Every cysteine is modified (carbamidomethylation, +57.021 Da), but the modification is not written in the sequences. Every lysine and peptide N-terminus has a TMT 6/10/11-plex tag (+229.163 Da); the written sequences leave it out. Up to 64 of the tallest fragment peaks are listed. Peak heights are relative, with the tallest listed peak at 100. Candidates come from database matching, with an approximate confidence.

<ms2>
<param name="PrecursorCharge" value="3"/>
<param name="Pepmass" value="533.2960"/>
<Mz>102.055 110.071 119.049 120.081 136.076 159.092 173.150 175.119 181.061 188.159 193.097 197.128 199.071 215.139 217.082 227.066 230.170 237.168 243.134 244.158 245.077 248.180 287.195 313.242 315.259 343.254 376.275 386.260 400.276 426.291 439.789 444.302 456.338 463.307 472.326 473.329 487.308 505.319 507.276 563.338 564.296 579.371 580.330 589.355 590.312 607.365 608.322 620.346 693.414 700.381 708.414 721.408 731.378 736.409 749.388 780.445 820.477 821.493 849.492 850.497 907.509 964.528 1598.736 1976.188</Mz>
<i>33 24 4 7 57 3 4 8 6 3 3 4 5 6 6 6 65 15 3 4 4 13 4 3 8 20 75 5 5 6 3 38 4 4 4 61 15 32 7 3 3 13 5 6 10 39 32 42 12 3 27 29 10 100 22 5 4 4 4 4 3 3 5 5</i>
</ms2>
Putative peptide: LTYEIEDEK, very high, 99%
Modified residues: only the fixed ones | Theoretical neutral mass: 1596.8652 Da | Mass error: +0.6 ppm | Matched intensity: 67% | Bond coverage: 8 of 8 | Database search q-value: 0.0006 | Taxon: Homo sapiens | Residues the ladder does not order: none
Annotation: imm E = 102.055, imm Y = 136.076, internal EI-CO = 215.139, internal ED-CO = 217.082, internal ED-H2O = 227.066, intact tag = 230.170, internal EI = 243.134, y2-H2O++ = 244.158, internal ED = 245.077, a1+ = 315.259, b1+ = 343.254, y1+ = 376.275, b2-H2O+ = 426.291, b2+ = 444.302, y2-H2O+ = 487.308, y2+ = 505.319, a3+ = 579.371, b3-H2O+ = 589.355, b3+ = 607.365, y3+ = 620.346, a4+ = 708.414, y4-H2O+ = 731.378, b4+ = 736.409, y4+ = 749.388, a5+ = 821.493, b5+ = 849.492, b5+ isotope = 850.497

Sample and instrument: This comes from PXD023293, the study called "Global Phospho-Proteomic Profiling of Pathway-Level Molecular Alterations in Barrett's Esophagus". organism=Homo sapiens. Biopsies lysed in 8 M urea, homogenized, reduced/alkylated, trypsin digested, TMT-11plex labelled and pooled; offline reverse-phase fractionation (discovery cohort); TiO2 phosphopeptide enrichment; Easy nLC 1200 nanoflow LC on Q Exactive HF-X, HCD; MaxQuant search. Sample conditions: material: esophageal biopsy; multiplexed: Barrett's esophagus, paired adjacent normal and non-Barrett's control biopsies. enzyme=trypsin. Spectra from Q Exactive HF-X. Fragment m/z values are singly charged equivalents where a charge could be assigned, and as recorded otherwise.